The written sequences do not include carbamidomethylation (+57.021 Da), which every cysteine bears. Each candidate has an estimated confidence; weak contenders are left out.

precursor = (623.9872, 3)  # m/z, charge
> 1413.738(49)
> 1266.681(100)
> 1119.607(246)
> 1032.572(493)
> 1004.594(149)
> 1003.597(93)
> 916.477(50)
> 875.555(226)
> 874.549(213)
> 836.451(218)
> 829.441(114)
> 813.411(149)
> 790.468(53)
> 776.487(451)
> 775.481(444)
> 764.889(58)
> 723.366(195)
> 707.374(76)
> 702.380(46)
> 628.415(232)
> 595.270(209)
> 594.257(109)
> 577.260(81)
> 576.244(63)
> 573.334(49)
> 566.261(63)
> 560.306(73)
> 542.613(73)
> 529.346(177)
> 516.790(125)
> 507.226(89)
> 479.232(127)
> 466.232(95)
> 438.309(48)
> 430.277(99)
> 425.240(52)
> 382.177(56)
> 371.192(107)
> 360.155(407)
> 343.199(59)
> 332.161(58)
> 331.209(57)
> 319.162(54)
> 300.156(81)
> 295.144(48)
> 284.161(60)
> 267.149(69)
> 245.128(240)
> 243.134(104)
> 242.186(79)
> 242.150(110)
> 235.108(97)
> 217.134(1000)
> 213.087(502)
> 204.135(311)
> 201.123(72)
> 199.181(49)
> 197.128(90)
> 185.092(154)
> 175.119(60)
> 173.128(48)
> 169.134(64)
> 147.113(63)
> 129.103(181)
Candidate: PFPDFFSPVLKEFDGK
Probability correct: 0.99
Modifications: none
Calculated monoisotopic mass: 1868.9349 Da
Mass error: +2.6 ppm
Explained intensity: 65%
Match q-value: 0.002
Measured neutral mass: 1868.940 Da
Order taken from the database: P1-F2, P8-V9
Annotation: 147.113 is y1 +K, 204.135 is y2 +G, 319.162 is y3 +D, 466.232 is y4 +F, 595.270 is y5 +E, 723.366 is y6 +K, 836.451 is y7 +L, 1032.572 is y9 +PV, 516.790 is y9 2+, 1119.607 is y10 +S, 560.306 is y10 2+, 1266.681 is y11 +F, 1413.738 is y12 +F, 707.374 is y12 2+, 764.889 is y13 2+ +D, 813.411 is y14 2+ +P, 542.613 is y14 3+, 245.128 is b2 +PF, 129.103 is y1-H2O, 577.260 is y5-H2O, 217.134 is a2, 169.134 is internal-PV-CO, 185.092 is internal-SP, 197.128 is internal-PV, 213.087 is internal-PD, 235.108 is internal-FS, 242.186 is internal-LK, 267.149 is internal-FF-CO, 284.161 is internal-SPV, 295.144 is internal-FF, 332.161 is internal-FSP, 360.155 is internal-FPD, 382.177 is internal-FFS, 438.309 is internal-PVLK, 479.232 is internal-FFSP, 507.226 is internal-FPDF, 594.257 is internal-PDFFS

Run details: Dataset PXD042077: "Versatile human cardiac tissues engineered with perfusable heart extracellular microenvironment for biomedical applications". Derived from Sus scrofa domesticus. Sample conditions: material: decellularized heart extracellular matrix hydrogel. Protease used: trypsin. Acquired on Q Exactive HF with HCD.